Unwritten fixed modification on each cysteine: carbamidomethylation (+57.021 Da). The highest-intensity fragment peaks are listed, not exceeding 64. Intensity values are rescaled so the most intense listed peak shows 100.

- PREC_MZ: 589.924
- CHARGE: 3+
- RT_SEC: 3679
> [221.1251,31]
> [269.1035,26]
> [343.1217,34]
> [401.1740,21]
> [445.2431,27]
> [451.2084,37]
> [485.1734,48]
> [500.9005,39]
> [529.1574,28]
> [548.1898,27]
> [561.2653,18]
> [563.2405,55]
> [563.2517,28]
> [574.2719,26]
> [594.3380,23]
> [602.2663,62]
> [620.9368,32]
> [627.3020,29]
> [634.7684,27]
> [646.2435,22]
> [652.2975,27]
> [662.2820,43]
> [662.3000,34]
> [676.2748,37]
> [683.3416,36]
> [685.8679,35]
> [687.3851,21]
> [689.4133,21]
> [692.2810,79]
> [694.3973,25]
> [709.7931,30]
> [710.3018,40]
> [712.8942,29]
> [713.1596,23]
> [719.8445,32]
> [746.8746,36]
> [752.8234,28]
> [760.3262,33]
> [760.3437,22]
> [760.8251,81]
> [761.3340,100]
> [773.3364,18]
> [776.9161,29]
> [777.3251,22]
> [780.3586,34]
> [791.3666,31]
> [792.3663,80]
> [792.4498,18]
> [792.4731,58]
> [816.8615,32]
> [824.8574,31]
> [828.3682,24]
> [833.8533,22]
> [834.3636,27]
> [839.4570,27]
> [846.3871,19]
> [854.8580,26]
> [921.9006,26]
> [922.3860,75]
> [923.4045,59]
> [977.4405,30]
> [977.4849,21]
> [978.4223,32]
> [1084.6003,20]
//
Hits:
1) TFTDHMLMVEWN[Deamidated]DK: 95%
Formula: C78H114N18O25S2
Share of listed intensity explained: 24%
Bonds covered: 8 of 13
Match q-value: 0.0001
Protein: Branched-chain-amino-acid aminotransferase, mitochondrial (BCAT2, O15382)
Protein positions: 60-73
Identified fragments: a2 = 221.13; y4 = 563.24; b5 = 602.27; y10^2+ = 652.30; y5 = 692.28; y12^2+ = 760.33; y6-H2O = 773.34; y6 = 791.37; y13-H2O^2+ = 824.86; b7-H2O = 828.37; y13^2+ = 833.85; b7 = 846.39; y7 = 922.39; b8 = 977.44

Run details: Sample: Homo sapiens. Recorded for this sample: material: esophagogastric junction tissue. Digested with trypsin. Mass spectrometer used: autoflex.